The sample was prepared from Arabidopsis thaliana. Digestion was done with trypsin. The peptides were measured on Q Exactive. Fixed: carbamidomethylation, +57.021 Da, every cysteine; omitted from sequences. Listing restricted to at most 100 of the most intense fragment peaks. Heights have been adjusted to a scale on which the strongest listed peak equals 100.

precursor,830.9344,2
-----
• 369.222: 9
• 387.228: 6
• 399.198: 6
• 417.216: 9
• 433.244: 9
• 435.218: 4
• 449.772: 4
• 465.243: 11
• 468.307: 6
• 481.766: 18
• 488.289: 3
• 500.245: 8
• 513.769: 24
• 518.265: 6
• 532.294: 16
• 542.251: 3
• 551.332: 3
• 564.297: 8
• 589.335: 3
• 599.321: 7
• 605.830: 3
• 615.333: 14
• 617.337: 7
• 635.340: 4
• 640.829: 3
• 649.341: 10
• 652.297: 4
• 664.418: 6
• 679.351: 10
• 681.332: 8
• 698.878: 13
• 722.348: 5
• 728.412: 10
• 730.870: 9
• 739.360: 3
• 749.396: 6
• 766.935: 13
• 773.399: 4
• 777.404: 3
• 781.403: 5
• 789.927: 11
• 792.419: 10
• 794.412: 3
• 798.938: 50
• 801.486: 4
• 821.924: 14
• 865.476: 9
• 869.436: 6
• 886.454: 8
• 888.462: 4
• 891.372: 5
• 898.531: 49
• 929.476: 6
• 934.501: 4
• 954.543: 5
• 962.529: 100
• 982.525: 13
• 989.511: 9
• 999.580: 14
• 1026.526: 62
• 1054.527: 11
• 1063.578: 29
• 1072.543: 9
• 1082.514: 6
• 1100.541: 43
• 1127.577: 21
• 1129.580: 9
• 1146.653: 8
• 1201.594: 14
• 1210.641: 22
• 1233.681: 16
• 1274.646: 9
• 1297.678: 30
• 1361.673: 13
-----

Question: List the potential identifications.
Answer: VTVSFTPHLM[+15.9949]PM[+15.9949]IR
ID confidence: high, 99%

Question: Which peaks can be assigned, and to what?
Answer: y8-CH4SO at 962.529; y8 at 1026.526; parent-CH4SO^2 at 798.938; y11-CH4SO at 1297.678; y9-CH4SO at 1063.578; y8^2 at 513.769; y10-CH4SO at 1210.641; y9 at 1127.577; y8-CH4SO^2 at 481.766; y4 at 532.294; parent-H2O^2 at 821.924; y5-CH4SO at 615.333; y12-CH4SO^2 at 698.878; b9 at 982.525; y11 at 1361.673; y7^2 at 465.243; y6 at 792.419; y6-CH4SO at 728.412; y11-CH4SO^2 at 649.341; y12^2 at 730.870; b4-H2O at 369.222; b10 at 1129.580; y7-CH4SO^2 at 433.244; y10 at 1274.646; y7-CH4SO at 865.476; y11^2 at 681.332; y9^2 at 564.297; b6-H2O at 617.337; b4 at 387.228; y7 at 929.476; y13^2 at 781.403; a9 at 954.543; b6 at 635.340